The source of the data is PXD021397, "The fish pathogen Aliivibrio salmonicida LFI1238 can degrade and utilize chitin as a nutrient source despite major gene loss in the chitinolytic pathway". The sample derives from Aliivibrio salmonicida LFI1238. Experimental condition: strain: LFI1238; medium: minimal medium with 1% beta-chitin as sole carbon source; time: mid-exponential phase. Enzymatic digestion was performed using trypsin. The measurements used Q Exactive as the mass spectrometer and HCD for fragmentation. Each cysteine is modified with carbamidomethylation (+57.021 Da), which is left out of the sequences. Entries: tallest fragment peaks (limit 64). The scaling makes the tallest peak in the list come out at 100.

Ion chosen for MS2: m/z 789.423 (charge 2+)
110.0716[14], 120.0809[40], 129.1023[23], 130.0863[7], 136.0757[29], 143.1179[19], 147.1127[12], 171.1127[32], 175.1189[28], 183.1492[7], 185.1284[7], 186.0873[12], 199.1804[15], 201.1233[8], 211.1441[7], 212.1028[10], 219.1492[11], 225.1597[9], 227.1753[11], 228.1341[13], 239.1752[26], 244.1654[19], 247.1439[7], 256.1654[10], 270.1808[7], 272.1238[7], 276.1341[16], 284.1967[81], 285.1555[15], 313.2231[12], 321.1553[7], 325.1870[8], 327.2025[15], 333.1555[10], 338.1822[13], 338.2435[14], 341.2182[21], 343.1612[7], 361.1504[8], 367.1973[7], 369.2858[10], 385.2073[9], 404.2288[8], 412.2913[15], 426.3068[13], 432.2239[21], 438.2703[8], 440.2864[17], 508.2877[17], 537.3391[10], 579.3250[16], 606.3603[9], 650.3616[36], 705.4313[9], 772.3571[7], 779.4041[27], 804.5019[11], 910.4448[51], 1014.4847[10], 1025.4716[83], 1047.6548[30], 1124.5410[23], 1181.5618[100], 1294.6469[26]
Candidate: LGILGVDMEAAGIYR - almost certain
Modified residues: none | Calculated mass: 1576.8283 Da | Explained intensity: 55% | Bonds covered: 12 of 14 | From protein: Purine nucleoside phosphorylase DeoD-type (deoD, B6ER81) | Location: 174-188 | Protein's organism: Aliivibrio salmonicida | Precursor neutral mass: 1576.831 Da | Stretches of unproven order: L1-G2, G12-I13
Marked peaks: 175.1189 [y1 +R] | 338.1822 [y2 +Y] | 508.2877 [y4 +GI] | 579.3250 [y5 +A] | 650.3616 [y6 +A] | 779.4041 [y7 +E] | 910.4448 [y8 +M] | 1025.4716 [y9 +D] | 1124.5410 [y10 +V] | 1181.5618 [y11 +G] | 1294.6469 [y12 +L] | 171.1127 [b2 +LG] | 284.1967 [b3 +I] | 321.1553 [y2-NH3] | 143.1179 [a2] | 199.1804 [int. IL-CO] | 227.1753 [int. IL] | 270.1808 [int. LGV] | 272.1238 [int. GVD] | 341.2182 [int. GILG] | 385.2073 [int. LGVD] | 136.0757 [Y immonium]